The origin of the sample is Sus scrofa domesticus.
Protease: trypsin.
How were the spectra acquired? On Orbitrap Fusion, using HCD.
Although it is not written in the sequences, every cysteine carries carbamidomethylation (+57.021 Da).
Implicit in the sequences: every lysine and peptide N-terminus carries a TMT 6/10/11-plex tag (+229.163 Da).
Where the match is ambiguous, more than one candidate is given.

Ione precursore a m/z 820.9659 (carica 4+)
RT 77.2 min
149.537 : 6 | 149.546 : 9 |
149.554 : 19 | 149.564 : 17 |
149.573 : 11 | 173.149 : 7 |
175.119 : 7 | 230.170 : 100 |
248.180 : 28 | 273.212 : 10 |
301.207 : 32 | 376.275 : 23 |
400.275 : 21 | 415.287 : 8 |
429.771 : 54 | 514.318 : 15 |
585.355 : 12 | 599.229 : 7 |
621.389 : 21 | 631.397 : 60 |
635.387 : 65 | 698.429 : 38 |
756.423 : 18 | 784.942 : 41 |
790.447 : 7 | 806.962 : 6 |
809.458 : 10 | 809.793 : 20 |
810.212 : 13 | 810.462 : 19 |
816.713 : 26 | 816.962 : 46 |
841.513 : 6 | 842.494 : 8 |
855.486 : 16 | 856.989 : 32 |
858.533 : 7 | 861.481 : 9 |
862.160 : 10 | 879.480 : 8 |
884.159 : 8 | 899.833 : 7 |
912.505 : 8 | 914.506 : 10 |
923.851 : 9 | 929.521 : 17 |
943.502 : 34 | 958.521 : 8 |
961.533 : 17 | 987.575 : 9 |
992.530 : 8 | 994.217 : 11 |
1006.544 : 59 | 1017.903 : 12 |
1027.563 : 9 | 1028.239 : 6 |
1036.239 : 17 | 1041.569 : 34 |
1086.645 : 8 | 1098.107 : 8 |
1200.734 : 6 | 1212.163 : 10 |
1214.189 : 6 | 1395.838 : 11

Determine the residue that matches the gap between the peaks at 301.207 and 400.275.
The interval measures 99.068 and matches valine (V), residue mass 99.068.

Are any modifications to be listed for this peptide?
No, nothing to report.

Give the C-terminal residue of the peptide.
K (lysine).

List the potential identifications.
AVNANGVGKPSDTSEPVLVEARPGTK
Assignment confidence: 0.99

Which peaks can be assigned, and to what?
376.275 -> y1, 631.397 -> y4, 858.533 -> y6, 429.771 -> y6²⁺, 987.575 -> y7, 1086.645 -> y8, 1395.838 -> y11, 698.429 -> y11²⁺, 856.989 -> y14²⁺, 914.506 -> y15²⁺, 1006.544 -> y17²⁺, 790.447 -> y18³⁺, 809.458 -> y19³⁺, 861.481 -> y21³⁺, 994.217 -> y25³⁺, 301.207 -> b1, 400.275 -> b2, 514.318 -> b3, 585.355 -> b4, 756.423 -> b6, 855.486 -> b7, 912.505 -> b8, 635.387 -> b9²⁺, 784.942 -> b12²⁺, 943.502 -> b15²⁺, 1041.569 -> b17²⁺, 1098.107 -> b18²⁺, 1212.163 -> b20²⁺, 884.159 -> b22³⁺, 841.513 -> y6-NH3, 273.212 -> a1, 816.713 -> precursor-NH3⁴⁺, 415.287 -> int. GK, 230.170 -> cleaved tag, 809.793 -> y19³⁺+i, 816.962 -> precursor-NH3⁴⁺+i

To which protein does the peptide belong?
Myomesin 2 (MYOM2, A0A8D1E6J6), residues 911 to 936; it is shared, with other genes numbering 1.

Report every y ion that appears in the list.
y1, y4, y6, y7, y8, y11, y14, y15, y17, y18, y19, y21 and y25.